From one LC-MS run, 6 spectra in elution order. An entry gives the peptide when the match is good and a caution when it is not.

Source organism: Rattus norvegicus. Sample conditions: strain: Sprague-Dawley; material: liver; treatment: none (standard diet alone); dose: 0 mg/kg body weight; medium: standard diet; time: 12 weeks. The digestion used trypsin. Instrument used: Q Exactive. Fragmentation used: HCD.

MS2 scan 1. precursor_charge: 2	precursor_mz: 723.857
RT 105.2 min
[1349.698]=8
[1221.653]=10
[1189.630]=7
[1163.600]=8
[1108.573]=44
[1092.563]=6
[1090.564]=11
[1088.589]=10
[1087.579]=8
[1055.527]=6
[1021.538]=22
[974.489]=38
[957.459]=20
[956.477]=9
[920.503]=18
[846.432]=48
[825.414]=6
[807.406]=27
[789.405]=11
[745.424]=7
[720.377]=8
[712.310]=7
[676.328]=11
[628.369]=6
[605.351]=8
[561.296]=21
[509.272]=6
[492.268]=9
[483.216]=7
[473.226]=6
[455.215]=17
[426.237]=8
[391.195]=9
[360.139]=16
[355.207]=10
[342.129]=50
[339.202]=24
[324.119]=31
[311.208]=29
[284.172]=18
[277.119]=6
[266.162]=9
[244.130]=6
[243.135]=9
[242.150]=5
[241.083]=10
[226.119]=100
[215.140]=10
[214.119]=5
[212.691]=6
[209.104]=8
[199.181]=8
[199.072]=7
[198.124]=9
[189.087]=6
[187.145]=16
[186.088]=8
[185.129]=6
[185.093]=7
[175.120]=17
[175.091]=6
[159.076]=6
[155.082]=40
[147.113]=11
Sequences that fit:
#1 (+27.99)-ETTIQGLDGLSER (about even, 45%)
#2 ET(+27.99)TIQGLDGLSER (about even, 40%)
The peaks do not settle the modification site.
Protein match: Fructose-bisphosphate aldolase B (Aldob, P00884)
Measured neutral mass: 1445.699 Da
Ion assignments (best match):
[1349.698]=8 <n/a>
[1221.653]=10 <n/a>
[1189.630]=7 <n/a>
[1163.600]=8 <n/a>
[1108.573]=44 <n/a>
[1092.563]=6 <n/a>
[1090.564]=11 <n/a>
[1088.589]=10 <y10 isotope>
[1087.579]=8 <y10>
[1055.527]=6 <n/a>
[1021.538]=22 <n/a>
[974.489]=38 <y9>
[957.459]=20 <y9-NH3>
[956.477]=9 <y9-H2O>
[920.503]=18 <n/a>
[846.432]=48 <y8>
[825.414]=6 <n/a>
[807.406]=27 <n/a>
[789.405]=11 <y7>
[745.424]=7 <n/a>
[720.377]=8 <n/a>
[712.310]=7 <n/a>
[676.328]=11 <y6>
[628.369]=6 <n/a>
[605.351]=8 <n/a>
[561.296]=21 <y5>
[509.272]=6 <n/a>
[492.268]=9 <n/a>
[483.216]=7 <n/a>
[473.226]=6 <b4>
[455.215]=17 <b4-H2O>
[426.237]=8 <n/a>
[391.195]=9 <y3>
[360.139]=16 <b3>
[355.207]=10 <n/a>
[342.129]=50 <b3-H2O>
[339.202]=24 <n/a>
[324.119]=31 <n/a>
[311.208]=29 <n/a>
[284.172]=18 <n/a>
[277.119]=6 <n/a>
[266.162]=9 <n/a>
[244.130]=6 <n/a>
[243.135]=9 <n/a>
[242.150]=5 <n/a>
[241.083]=10 <b2-H2O>
[226.119]=100 <n/a>
[215.140]=10 <n/a>
[214.119]=5 <n/a>
[212.691]=6 <n/a>
[209.104]=8 <n/a>
[199.181]=8 <n/a>
[199.072]=7 <n/a>
[198.124]=9 <n/a>
[189.087]=6 <n/a>
[187.145]=16 <n/a>
[186.088]=8 <n/a>
[185.129]=6 <n/a>
[185.093]=7 <n/a>
[175.120]=17 <y1>
[175.091]=6 <n/a>
[159.076]=6 <n/a>
[155.082]=40 <n/a>
[147.113]=11 <n/a>

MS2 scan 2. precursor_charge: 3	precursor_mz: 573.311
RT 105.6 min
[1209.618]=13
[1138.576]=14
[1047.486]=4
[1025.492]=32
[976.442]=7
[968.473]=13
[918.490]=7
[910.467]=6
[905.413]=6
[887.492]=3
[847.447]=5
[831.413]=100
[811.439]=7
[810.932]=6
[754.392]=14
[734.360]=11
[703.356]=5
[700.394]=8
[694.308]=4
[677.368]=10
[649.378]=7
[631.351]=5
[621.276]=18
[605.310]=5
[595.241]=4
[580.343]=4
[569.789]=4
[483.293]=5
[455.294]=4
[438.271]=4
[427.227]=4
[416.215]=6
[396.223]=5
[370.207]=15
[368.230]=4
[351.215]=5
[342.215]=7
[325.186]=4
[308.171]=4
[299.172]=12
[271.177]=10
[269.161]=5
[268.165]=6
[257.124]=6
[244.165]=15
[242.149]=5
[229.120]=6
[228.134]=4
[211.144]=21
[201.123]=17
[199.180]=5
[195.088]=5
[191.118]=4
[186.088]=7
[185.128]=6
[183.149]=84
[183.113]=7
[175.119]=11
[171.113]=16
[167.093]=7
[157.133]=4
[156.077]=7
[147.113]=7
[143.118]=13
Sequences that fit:
#1 PLGGAIALGHPLGC(+57.02)TGAR (almost certain, 99%)
Mods: carbamidomethylation on C14
Calculated mass: 1716.9094 Da
Matched intensity: 67%
Measured neutral mass: 1716.911 Da
Peptide ends: one end was not made by the enzyme
Ion assignments:
[1209.618]=13 <y12>
[1138.576]=14 <y11>
[1047.486]=4 <n/a>
[1025.492]=32 <y10>
[976.442]=7 <n/a>
[968.473]=13 <y9>
[918.490]=7 <n/a>
[910.467]=6 <n/a>
[905.413]=6 <n/a>
[887.492]=3 <n/a>
[847.447]=5 <n/a>
[831.413]=100 <y8>
[811.439]=7 <y17²⁺ isotope>
[810.932]=6 <y17²⁺>
[754.392]=14 <y16²⁺>
[734.360]=11 <y7>
[703.356]=5 <n/a>
[700.394]=8 <n/a>
[694.308]=4 <n/a>
[677.368]=10 <n/a>
[649.378]=7 <n/a>
[631.351]=5 <n/a>
[621.276]=18 <y6>
[605.310]=5 <y12²⁺>
[595.241]=4 <n/a>
[580.343]=4 <b7>
[569.789]=4 <y11²⁺>
[483.293]=5 <n/a>
[455.294]=4 <n/a>
[438.271]=4 <n/a>
[427.227]=4 <n/a>
[416.215]=6 <n/a>
[396.223]=5 <b5>
[370.207]=15 <n/a>
[368.230]=4 <a5>
[351.215]=5 <n/a>
[342.215]=7 <n/a>
[325.186]=4 <b4>
[308.171]=4 <LGH internal>
[299.172]=12 <LGGA internal>
[271.177]=10 <n/a>
[269.161]=5 <n/a>
[268.165]=6 <b3>
[257.124]=6 <n/a>
[244.165]=15 <n/a>
[242.149]=5 <GAI internal>
[229.120]=6 <n/a>
[228.134]=4 <LGG internal>
[211.144]=21 <b2>
[201.123]=17 <n/a>
[199.180]=5 <n/a>
[195.088]=5 <GH internal>
[191.118]=4 <n/a>
[186.088]=7 <GGA internal>
[185.128]=6 <AI internal>
[183.149]=84 <a2>
[183.113]=7 <n/a>
[175.119]=11 <y1>
[171.113]=16 <LG internal>
[167.093]=7 <GH-CO internal>
[157.133]=4 <AI-CO internal>
[156.077]=7 <n/a>
[147.113]=7 <n/a>
[143.118]=13 <LG-CO internal>

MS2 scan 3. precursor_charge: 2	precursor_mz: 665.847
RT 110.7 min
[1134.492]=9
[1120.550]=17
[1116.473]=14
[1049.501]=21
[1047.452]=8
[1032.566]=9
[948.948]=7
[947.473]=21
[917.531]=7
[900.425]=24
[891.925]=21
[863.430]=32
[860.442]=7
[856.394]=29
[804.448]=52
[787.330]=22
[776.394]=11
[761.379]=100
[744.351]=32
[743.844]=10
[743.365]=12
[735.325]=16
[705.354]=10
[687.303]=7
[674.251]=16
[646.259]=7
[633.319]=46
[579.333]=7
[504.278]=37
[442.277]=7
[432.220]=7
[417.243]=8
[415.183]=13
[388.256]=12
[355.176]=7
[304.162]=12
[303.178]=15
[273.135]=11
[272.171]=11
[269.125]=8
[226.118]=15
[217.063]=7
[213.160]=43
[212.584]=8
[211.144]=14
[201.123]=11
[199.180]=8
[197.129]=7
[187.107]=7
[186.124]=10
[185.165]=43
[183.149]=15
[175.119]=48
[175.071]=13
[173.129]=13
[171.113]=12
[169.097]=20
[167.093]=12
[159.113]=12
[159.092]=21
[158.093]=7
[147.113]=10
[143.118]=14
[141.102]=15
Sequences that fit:
#1 LPAWSAAMDAGLK (almost certain, 99%)
Mods: none
Calculated mass: 1329.6751 Da
Matched intensity: 15%
Protein match: Triokinase/FMN cyclase (Tkfc, Q4KLZ6)
Measured neutral mass: 1329.679 Da
Peptide ends: one end was not made by the enzyme
Ion assignments:
[1134.492]=9 <n/a>
[1120.550]=17 <y11>
[1116.473]=14 <n/a>
[1049.501]=21 <y10>
[1047.452]=8 <n/a>
[1032.566]=9 <n/a>
[948.948]=7 <n/a>
[947.473]=21 <n/a>
[917.531]=7 <n/a>
[900.425]=24 <n/a>
[891.925]=21 <n/a>
[863.430]=32 <y9>
[860.442]=7 <n/a>
[856.394]=29 <n/a>
[804.448]=52 <n/a>
[787.330]=22 <n/a>
[776.394]=11 <y8>
[761.379]=100 <n/a>
[744.351]=32 <n/a>
[743.844]=10 <n/a>
[743.365]=12 <n/a>
[735.325]=16 <n/a>
[705.354]=10 <y7>
[687.303]=7 <n/a>
[674.251]=16 <n/a>
[646.259]=7 <n/a>
[633.319]=46 <n/a>
[579.333]=7 <n/a>
[504.278]=37 <n/a>
[442.277]=7 <n/a>
[432.220]=7 <y9²⁺>
[417.243]=8 <n/a>
[415.183]=13 <n/a>
[388.256]=12 <y4>
[355.176]=7 <n/a>
[304.162]=12 <n/a>
[303.178]=15 <n/a>
[273.135]=11 <n/a>
[272.171]=11 <n/a>
[269.125]=8 <n/a>
[226.118]=15 <n/a>
[217.063]=7 <n/a>
[213.160]=43 <n/a>
[212.584]=8 <n/a>
[211.144]=14 <b2>
[201.123]=11 <n/a>
[199.180]=8 <n/a>
[197.129]=7 <n/a>
[187.107]=7 <n/a>
[186.124]=10 <n/a>
[185.165]=43 <n/a>
[183.149]=15 <a2>
[175.119]=48 <n/a>
[175.071]=13 <n/a>
[173.129]=13 <n/a>
[171.113]=12 <n/a>
[169.097]=20 <n/a>
[167.093]=12 <n/a>
[159.113]=12 <n/a>
[159.092]=21 <immonium W>
[158.093]=7 <n/a>
[147.113]=10 <y1>
[143.118]=14 <n/a>
[141.102]=15 <n/a>

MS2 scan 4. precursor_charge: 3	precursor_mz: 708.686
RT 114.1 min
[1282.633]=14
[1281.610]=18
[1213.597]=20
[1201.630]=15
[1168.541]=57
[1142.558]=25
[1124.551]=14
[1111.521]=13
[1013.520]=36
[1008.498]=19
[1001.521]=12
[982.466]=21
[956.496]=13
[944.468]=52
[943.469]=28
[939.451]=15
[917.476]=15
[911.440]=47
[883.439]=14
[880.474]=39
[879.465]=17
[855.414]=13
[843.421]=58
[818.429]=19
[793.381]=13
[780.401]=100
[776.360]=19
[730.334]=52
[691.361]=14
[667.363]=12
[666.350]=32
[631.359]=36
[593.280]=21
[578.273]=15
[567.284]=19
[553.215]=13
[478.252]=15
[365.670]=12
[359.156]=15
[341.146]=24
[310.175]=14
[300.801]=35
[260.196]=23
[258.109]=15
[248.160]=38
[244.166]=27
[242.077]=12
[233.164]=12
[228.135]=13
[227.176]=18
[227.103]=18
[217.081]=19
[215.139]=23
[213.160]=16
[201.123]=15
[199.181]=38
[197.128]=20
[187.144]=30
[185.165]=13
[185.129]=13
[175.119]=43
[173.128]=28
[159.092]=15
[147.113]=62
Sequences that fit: unknown
Measured neutral mass: 2123.036 Da

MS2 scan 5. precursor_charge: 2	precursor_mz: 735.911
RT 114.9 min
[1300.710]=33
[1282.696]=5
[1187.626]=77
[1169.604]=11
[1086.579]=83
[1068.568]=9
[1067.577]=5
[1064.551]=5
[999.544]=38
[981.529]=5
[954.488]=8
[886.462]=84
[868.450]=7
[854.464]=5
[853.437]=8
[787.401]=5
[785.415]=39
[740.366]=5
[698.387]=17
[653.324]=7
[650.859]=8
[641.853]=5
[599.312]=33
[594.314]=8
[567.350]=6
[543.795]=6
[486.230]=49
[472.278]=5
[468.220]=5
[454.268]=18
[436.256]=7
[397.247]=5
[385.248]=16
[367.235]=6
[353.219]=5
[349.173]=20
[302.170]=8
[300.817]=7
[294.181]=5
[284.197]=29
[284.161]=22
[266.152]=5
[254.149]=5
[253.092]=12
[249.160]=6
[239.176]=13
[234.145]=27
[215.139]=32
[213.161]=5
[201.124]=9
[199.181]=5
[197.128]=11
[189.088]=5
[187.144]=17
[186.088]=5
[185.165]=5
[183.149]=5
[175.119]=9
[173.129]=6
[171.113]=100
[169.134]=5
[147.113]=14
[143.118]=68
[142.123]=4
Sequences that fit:
#1 AVLTSLTSVLHDSK (almost certain, 99%)
Mods: none
Calculated mass: 1469.8090 Da
Matched intensity: 87%
Protein match: Cytochrome P450 2C13, male-specific (Cyp2c13, P20814)
Measured neutral mass: 1469.807 Da
Peptide ends: one end was not made by the enzyme
Ion assignments:
[1300.710]=33 <y12>
[1282.696]=5 <y12-H2O>
[1187.626]=77 <y11>
[1169.604]=11 <y11-H2O>
[1086.579]=83 <y10>
[1068.568]=9 <y10-H2O>
[1067.577]=5 <n/a>
[1064.551]=5 <n/a>
[999.544]=38 <y9>
[981.529]=5 <y9-H2O>
[954.488]=8 <n/a>
[886.462]=84 <y8>
[868.450]=7 <y8-H2O>
[854.464]=5 <n/a>
[853.437]=8 <n/a>
[787.401]=5 <n/a>
[785.415]=39 <y7>
[740.366]=5 <n/a>
[698.387]=17 <y6>
[653.324]=7 <n/a>
[650.859]=8 <y12²⁺>
[641.853]=5 <y12-H2O²⁺>
[599.312]=33 <y5>
[594.314]=8 <y11²⁺>
[567.350]=6 <b6-H2O>
[543.795]=6 <y10²⁺>
[486.230]=49 <y4>
[472.278]=5 <b5>
[468.220]=5 <y4-H2O>
[454.268]=18 <b5-H2O>
[436.256]=7 <n/a>
[397.247]=5 <n/a>
[385.248]=16 <b4>
[367.235]=6 <b4-H2O>
[353.219]=5 <n/a>
[349.173]=20 <y3>
[302.170]=8 <LTS internal>
[300.817]=7 <n/a>
[294.181]=5 <n/a>
[284.197]=29 <b3>
[284.161]=22 <LTS-H2O internal>
[266.152]=5 <n/a>
[254.149]=5 <n/a>
[253.092]=12 <HD internal>
[249.160]=6 <n/a>
[239.176]=13 <n/a>
[234.145]=27 <y2>
[215.139]=32 <LT internal>
[213.161]=5 <VL internal>
[201.124]=9 <SL internal>
[199.181]=5 <n/a>
[197.128]=11 <LT-H2O internal>
[189.088]=5 <TS internal>
[187.144]=17 <LT-CO internal>
[186.088]=5 <n/a>
[185.165]=5 <VL-CO internal>
[183.149]=5 <n/a>
[175.119]=9 <n/a>
[173.129]=6 <SL-CO internal>
[171.113]=100 <b2>
[169.134]=5 <n/a>
[147.113]=14 <y1>
[143.118]=68 <a2>
[142.123]=4 <n/a>

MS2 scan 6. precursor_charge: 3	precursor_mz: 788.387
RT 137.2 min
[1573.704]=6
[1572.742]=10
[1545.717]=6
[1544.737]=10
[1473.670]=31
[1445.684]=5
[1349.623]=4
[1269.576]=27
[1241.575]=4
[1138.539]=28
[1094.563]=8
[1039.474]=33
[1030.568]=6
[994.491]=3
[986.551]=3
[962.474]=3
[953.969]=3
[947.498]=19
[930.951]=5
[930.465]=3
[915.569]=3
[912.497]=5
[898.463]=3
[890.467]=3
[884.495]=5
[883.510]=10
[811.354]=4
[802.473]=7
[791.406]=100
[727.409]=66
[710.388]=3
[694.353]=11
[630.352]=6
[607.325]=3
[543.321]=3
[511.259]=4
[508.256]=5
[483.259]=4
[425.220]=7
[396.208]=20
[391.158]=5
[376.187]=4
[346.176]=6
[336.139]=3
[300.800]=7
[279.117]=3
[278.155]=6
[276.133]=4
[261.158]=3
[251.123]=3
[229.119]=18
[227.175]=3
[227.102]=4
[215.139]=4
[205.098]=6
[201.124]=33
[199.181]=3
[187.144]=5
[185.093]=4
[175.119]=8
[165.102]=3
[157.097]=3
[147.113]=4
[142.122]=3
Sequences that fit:
#1 DLFQDLVADVMFGVPSVM(+15.99)VSR and a sodium ion in place of a proton (+21.982 Da), position not fixed by the fragments (highly likely, 90%)
Protein match: Carboxylesterase 1D (Ces1d, P16303)
Measured neutral mass: 2362.139 Da
Ion assignments:
[1573.704]=6 <n/a>
[1572.742]=10 <b14>
[1545.717]=6 <n/a>
[1544.737]=10 <a14>
[1473.670]=31 <b13>
[1445.684]=5 <a13>
[1349.623]=4 <n/a>
[1269.576]=27 <b11>
[1241.575]=4 <n/a>
[1138.539]=28 <b10>
[1094.563]=8 <y10>
[1039.474]=33 <b9>
[1030.568]=6 <y10-CH4SO>
[994.491]=3 <y18²⁺>
[986.551]=3 <n/a>
[962.474]=3 <n/a>
[953.969]=3 <n/a>
[947.498]=19 <y9>
[930.951]=5 <n/a>
[930.465]=3 <y17²⁺>
[915.569]=3 <n/a>
[912.497]=5 <n/a>
[898.463]=3 <n/a>
[890.467]=3 <y8>
[884.495]=5 <n/a>
[883.510]=10 <n/a>
[811.354]=4 <n/a>
[802.473]=7 <n/a>
[791.406]=100 <y7>
[727.409]=66 <y7-CH4SO>
[710.388]=3 <n/a>
[694.353]=11 <y6>
[630.352]=6 <n/a>
[607.325]=3 <y5>
[543.321]=3 <n/a>
[511.259]=4 <n/a>
[508.256]=5 <y4>
[483.259]=4 <n/a>
[425.220]=7 <n/a>
[396.208]=20 <y7²⁺>
[391.158]=5 <FQD internal>
[376.187]=4 <b3>
[346.176]=6 <n/a>
[336.139]=3 <MFG internal>
[300.800]=7 <n/a>
[279.117]=3 <MF internal>
[278.155]=6 <n/a>
[276.133]=4 <FQ internal>
[261.158]=3 <LF internal>
[251.123]=3 <MF-CO internal>
[229.119]=18 <b2>
[227.175]=3 <n/a>
[227.102]=4 <n/a>
[215.139]=4 <n/a>
[205.098]=6 <FG internal>
[201.124]=33 <a2>
[199.181]=3 <n/a>
[187.144]=5 <n/a>
[185.093]=4 <PS internal>
[175.119]=8 <y1>
[165.102]=3 <n/a>
[157.097]=3 <GV internal>
[147.113]=4 <n/a>
[142.122]=3 <n/a>